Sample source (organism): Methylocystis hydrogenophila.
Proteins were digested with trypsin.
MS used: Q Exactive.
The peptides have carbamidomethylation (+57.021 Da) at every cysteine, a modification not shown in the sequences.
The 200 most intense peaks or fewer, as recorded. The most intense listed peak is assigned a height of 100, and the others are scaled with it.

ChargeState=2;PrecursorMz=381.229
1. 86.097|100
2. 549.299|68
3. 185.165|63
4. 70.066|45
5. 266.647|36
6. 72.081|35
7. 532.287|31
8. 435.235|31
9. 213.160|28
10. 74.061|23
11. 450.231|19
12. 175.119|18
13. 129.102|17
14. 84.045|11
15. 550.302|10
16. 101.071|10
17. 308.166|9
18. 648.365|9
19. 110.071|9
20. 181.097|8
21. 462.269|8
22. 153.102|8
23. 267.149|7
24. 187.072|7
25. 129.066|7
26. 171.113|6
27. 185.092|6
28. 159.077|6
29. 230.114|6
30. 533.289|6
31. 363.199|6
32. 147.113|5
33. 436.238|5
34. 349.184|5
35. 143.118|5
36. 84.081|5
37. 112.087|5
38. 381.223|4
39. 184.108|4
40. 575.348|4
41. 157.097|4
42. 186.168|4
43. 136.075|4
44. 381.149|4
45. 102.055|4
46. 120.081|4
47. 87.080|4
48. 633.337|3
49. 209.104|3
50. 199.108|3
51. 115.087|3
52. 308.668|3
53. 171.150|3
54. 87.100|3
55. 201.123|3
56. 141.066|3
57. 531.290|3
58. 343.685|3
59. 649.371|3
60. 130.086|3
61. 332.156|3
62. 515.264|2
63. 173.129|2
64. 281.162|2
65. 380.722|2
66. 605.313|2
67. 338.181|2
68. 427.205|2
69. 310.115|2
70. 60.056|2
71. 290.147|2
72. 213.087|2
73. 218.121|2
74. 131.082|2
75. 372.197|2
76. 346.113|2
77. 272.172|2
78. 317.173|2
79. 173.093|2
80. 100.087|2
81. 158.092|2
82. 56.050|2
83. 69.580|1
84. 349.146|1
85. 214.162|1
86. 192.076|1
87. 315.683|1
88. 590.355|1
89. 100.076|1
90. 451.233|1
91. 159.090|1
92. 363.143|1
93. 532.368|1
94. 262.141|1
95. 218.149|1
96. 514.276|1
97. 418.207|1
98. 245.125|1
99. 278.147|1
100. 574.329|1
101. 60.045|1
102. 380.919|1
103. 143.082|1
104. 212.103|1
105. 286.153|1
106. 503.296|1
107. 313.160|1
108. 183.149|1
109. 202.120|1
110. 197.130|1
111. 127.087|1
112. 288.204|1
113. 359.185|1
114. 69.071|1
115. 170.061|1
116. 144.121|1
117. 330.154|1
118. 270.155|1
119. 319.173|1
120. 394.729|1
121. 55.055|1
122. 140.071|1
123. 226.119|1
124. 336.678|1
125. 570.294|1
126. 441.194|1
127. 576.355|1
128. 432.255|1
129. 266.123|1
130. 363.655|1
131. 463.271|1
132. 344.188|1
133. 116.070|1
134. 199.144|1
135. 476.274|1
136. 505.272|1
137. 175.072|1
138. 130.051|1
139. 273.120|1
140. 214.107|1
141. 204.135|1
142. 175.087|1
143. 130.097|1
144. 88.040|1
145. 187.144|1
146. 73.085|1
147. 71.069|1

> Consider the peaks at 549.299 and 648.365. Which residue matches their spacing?
It works out to 99.066, which fits valine (V) (residue mass 99.068).

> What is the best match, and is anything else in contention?
IVVTSSR, strong

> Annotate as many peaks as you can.
60.045 -> immonium S, 72.081 -> immonium V, 73.085 -> immonium V 13C, 74.061 -> immonium T, 86.097 -> immonium L/I, 87.100 -> immonium L/I 13C, 112.087 -> immonium R-NH3, 158.092 -> y1-NH3, 171.150 -> int VV-CO, 173.129 -> int VT-CO, 175.072 -> int SS, 175.119 -> y1, 185.165 -> a2, 186.168 -> a2 13C, 199.144 -> int VV, 201.123 -> int VT, 213.160 -> b2, 214.162 -> b2 13C, 245.125 -> y2-NH3, 315.683 -> y6-H2O(2+), 332.156 -> y3-NH3, 349.184 -> y3, 450.231 -> y4, 451.233 -> y4 13C, 531.290 -> y5-H2O, 549.299 -> y5, 550.302 -> y5 13C, 648.365 -> y6, 649.371 -> y6 13C

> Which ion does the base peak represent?
The m/z 86.097 peak is immonium L/I, meaning the immonium ion of leucine or isoleucine.